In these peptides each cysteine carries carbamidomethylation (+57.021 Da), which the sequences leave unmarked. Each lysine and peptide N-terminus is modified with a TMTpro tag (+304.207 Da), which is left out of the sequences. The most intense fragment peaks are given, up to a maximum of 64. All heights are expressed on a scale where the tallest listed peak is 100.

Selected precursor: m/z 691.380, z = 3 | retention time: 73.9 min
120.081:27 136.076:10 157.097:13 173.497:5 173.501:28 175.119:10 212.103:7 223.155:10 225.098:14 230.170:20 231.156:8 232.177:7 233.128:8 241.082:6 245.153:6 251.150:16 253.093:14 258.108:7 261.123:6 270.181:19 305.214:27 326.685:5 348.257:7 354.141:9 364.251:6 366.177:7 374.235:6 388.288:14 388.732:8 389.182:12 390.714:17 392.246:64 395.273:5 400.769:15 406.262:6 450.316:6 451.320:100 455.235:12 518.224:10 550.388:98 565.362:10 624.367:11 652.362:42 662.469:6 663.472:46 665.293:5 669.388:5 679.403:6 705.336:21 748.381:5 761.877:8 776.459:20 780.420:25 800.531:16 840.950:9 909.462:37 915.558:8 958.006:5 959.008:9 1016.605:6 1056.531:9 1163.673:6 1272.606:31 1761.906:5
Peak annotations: y1 451.32, y2 550.39, y3 663.47, y4 800.53, y4²⁺ 400.77, y5 915.56, y6 1016.61, y7 1163.67, y11²⁺ 840.95, b1 392.25, b3 652.36, b4 780.42, b5 909.46, b6 1056.53, b8 1272.61, b9²⁺ 705.34, b10²⁺ 761.88, a1 364.25, a3 624.37, int(HL-CO) 223.16, int(DH-CO) 225.10, int(PY-CO) 233.13, int(HL) 251.15, int(DH) 253.09, int(QE) 258.11, int(PY) 261.12, int(TDH) 354.14, int(DHL) 366.18, int(PYQ) 389.18, int(PYQE) 518.22, int(PYQEF) 665.29, immonium F 120.08, immonium Y 136.08, intact tag 305.21
First choice: SPYQEFTDHLVK, almost certain
Molecular formula: C83[13C]14H148N18[15N]4O27
Monoisotopic mass: 2071.1235 Da
Share of listed intensity explained: 72%
Cleavages seen: 10 of 11
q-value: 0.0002
Measured neutral mass: 2071.118 Da

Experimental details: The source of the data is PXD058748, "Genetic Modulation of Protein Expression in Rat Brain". The sample was obtained from Rattus norvegicus. Sample conditions: material: whole brain. The digesting enzyme was trypsin. The instrument in this experiment was Orbitrap Fusion; ions were fragmented by HCD.